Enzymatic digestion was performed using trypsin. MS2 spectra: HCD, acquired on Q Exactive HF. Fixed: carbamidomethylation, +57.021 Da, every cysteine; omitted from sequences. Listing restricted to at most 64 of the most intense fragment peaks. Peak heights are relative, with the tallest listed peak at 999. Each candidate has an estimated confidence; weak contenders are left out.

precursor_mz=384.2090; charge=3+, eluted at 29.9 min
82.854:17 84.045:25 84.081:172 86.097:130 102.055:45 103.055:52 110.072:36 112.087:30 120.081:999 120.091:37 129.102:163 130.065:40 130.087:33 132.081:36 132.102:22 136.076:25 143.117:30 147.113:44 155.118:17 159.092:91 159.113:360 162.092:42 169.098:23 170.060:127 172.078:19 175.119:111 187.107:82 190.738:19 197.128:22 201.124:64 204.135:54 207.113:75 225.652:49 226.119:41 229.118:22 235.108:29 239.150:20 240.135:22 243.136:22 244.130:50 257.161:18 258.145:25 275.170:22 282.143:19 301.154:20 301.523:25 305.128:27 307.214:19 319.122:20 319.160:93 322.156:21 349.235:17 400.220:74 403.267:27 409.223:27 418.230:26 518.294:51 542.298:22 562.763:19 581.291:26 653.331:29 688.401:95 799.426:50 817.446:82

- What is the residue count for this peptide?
  Residue count: 10.

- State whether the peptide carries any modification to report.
  No.

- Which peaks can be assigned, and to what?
  84.045 imm. E-H2O, 84.081 imm. K-NH3, 86.097 imm. L/I, 102.055 imm. E, 120.081 imm. F, 129.102 y1-H2O, 130.087 y1-NH3, 147.113 y1, 159.113 int(SV-CO), 169.098 int(SV-H2O), 187.107 int(SV), 201.124 int(VE-CO), 207.113 a2, 229.118 int(VE), 235.108 b2, 244.130 int(DK), 257.161 y2-H2O, 258.145 y2-NH3, 275.170 y2, 400.220 y7-H2O(2+), 403.267 y3, 409.223 y7(2+), 518.294 y4, 688.401 y6, 799.426 y7-H2O, 817.446 y7

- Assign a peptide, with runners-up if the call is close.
  FSVEGIDKQK - very high, 99%

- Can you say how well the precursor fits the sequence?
  Against the calculated m/z of 384.2083, the error is +1.9 ppm.

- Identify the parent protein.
  Large ribosomal subunit protein uL6 (rplF, A0ABY6IA43), residues 132 to 141.

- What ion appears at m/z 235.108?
  Peak m/z 235.108 -> b2: the first 2 residues (FS), charge 1+.